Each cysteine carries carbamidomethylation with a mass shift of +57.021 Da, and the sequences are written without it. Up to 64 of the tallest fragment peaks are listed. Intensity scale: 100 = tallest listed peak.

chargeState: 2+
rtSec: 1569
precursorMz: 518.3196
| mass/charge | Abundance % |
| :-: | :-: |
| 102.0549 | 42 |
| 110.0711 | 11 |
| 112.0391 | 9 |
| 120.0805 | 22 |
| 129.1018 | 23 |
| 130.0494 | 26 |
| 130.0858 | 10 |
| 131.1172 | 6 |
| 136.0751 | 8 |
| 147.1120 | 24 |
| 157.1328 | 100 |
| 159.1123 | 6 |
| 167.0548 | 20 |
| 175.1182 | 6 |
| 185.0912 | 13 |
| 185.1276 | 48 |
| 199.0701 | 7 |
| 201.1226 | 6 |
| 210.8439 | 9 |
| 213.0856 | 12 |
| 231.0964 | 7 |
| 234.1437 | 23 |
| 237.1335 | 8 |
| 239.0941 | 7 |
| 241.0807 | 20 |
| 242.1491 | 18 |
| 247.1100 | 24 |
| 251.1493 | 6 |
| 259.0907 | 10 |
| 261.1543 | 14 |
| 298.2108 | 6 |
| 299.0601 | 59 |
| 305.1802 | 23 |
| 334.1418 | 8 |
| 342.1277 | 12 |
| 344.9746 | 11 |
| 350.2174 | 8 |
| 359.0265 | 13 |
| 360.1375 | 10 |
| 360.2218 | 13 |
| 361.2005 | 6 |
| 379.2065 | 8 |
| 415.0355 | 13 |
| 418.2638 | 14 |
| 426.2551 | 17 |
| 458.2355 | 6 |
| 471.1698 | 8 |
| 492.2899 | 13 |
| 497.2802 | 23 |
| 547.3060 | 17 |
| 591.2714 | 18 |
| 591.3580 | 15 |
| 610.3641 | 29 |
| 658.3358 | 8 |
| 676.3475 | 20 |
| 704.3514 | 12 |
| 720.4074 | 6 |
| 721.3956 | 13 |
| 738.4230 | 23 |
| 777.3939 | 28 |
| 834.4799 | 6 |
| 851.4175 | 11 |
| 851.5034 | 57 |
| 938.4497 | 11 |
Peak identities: y1 = 147.1120, y2 = 261.1543, y3 = 360.2218, y4 = 497.2802, y5 = 610.3641, y6 = 738.4230, y7 = 851.5034, y7++ = 426.2551, b2 = 185.1276, b3 = 298.2108, y1-H2O = 129.1018, y1-NH3 = 130.0858, y6-NH3 = 721.3956, y6-NH3++ = 361.2005, y7-NH3 = 834.4799, a2 = 157.1328, IHV internal = 350.2174, QIH internal = 379.2065, LQIH internal = 492.2899, H immonium = 110.0711
Putative peptide: AILQIHVNK (firm)
Mods: none
Molecular formula: C47H82N14O12
Share of listed intensity explained: 41%
Backbone bonds with an ion: 7 of 8
Source protein: DELTA-actitoxin-Afr1c (A0A515MEN7)
Neutral mass: 1034.625 Da
Likely interfering peptide: VSFLSNNEK (2+, m/z 519.27): y5 = 591.2714, y6 = 704.3514, y7 = 851.4175, y8 = 938.4497

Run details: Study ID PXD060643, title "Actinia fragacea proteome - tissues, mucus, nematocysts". The sample is from Actinia fragacea. Conditions of this sample: extract: SDT buffer protein extract, trypsin digest. The protease here was trypsin. Measurements were performed with Q Exactive HF as the instrument.